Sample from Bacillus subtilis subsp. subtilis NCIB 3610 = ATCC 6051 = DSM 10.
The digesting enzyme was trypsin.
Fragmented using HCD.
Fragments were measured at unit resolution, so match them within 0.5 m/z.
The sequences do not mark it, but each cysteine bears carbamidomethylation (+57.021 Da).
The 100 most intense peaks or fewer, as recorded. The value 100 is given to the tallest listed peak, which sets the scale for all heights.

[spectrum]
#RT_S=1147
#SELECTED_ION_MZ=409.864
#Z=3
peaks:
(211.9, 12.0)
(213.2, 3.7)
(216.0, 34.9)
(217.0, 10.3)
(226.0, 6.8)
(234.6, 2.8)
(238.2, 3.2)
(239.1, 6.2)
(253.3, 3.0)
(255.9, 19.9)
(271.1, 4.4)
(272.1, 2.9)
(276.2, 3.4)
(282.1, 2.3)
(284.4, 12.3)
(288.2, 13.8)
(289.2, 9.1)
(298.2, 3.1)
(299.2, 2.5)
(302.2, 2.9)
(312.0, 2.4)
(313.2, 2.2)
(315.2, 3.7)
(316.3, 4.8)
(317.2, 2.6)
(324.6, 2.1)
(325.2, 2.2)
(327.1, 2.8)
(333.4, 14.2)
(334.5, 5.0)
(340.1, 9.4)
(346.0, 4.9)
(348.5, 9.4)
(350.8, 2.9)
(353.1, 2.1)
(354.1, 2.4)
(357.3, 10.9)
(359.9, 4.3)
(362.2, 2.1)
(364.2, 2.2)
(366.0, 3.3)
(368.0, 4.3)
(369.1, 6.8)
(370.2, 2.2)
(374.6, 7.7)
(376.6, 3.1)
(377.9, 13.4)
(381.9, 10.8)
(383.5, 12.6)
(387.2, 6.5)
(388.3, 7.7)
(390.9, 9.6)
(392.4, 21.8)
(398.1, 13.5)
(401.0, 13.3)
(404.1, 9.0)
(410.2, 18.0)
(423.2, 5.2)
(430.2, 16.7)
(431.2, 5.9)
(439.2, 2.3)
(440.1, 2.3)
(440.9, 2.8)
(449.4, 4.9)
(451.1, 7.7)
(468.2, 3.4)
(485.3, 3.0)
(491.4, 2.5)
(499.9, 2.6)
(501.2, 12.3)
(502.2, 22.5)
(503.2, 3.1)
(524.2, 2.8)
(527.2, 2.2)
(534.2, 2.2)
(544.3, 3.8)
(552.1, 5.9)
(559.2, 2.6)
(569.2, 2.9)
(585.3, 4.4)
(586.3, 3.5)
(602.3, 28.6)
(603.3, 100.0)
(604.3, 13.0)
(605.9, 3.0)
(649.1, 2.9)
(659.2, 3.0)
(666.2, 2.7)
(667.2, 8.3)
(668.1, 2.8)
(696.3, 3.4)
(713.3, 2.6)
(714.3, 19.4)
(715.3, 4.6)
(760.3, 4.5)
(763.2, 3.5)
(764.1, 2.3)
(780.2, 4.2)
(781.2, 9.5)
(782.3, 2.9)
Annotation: 333.4 y2; 430.2 y3; 216.0 y3 2+; 544.3 y4; 659.2 y5; 468.2 b4; 390.9 b7-H2O 2+; 404.1 parent-H2O 3+; 431.2 y3 isotope
Best hit: QTTHTDNPWK
Chance of being right: 99%
Modifications: none | Molecular formula: C53H78N16O18 | Matched intensity: 13% | Backbone bonds with an ion: 5 of 9 | From protein: Uncharacterized protein YybN (yybN, P37490) | Species: Bacillus subtilis | Measured neutral mass: 1226.570 Da | Stretches of unproven order: Q1-H4, W9-K10